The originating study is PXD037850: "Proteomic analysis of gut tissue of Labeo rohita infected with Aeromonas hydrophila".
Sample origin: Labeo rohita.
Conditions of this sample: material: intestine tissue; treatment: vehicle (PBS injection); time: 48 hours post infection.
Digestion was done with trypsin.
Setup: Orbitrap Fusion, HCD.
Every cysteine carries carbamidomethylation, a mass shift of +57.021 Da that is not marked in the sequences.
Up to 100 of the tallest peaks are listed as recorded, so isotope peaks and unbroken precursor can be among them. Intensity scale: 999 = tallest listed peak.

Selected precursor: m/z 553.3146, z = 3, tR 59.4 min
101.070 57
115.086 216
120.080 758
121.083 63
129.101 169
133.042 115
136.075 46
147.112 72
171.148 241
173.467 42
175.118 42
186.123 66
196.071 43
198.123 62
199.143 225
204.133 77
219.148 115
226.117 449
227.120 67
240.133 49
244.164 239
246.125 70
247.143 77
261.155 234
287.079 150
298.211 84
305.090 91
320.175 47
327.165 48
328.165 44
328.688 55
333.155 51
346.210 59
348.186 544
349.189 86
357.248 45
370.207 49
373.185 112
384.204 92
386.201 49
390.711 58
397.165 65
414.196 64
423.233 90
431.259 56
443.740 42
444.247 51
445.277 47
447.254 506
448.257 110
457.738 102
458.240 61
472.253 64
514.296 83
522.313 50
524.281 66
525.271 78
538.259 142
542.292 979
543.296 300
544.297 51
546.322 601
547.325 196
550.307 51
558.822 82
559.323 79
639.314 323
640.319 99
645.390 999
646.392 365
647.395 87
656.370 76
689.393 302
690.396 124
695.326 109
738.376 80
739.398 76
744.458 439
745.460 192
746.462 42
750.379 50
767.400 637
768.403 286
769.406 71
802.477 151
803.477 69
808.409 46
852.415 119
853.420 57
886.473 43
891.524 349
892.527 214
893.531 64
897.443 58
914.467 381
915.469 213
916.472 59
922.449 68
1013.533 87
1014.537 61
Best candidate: KQEGVPQFVVVVSGGK
Estimated confidence: 0.99
Mods: none
Molecular formula: C75H124N20O22
Monoisotopic mass: 1656.9199 Da
Precursor error: +1.2 ppm
Cleavages seen: 12 of 15
Fragment annotation: y1 147.11; y2 204.13; y3 261.16; y4 348.19; y5 447.25; y6 546.32; y7 645.39; y8 744.46; y9 891.52; y11++ 558.82; b3 386.20; b5 542.29; b6++ 320.18; b7 767.40; b7++ 384.20; b8 914.47; b8++ 457.74; b9 1013.53; y1-H2O 129.10; y2-H2O 186.12; y11-NH3++ 550.31; b2-NH3 240.13; b2-H2O++ 120.08; b5-H2O 524.28; b7-NH3 750.38; b8-NH3 897.44; a5 514.30; a8 886.47; internal-VV-CO 171.15; internal-PQ-CO 198.12; internal-VV 199.14; internal-FV-CO 219.15; internal-PQ 226.12; internal-FV 247.14; internal-VVV 298.21; internal-FVV 346.21; internal-PQF 373.19; internal-QEGV 414.20; internal-FVVV 445.28; internal-VPQF 472.25; immonium Q 101.07; internal-PQ M+1 227.12; y4 M+1 349.19; y5 M+1 448.26; b8++ M+1 458.24; b5 M+1 543.30; b5 M+2 544.30; y6 M+1 547.33; y11++ M+1 559.32; y7 M+1 646.39; y7 M+2 647.40; y8 M+1 745.46; y8 M+2 746.46; b7 M+1 768.40; b7 M+2 769.41; y9 M+1 892.53; y9 M+2 893.53; b8 M+1 915.47; b8 M+2 916.47; b9 M+1 1014.54
Likely interfering peptide: VCHLQGINVTDFTR/3 at m/z 553.95, with y1 175.12; b3 397.17; y3 423.23; y4 538.26; b6 695.33; y6 738.38; b7 808.41; y7 852.42; b8 922.45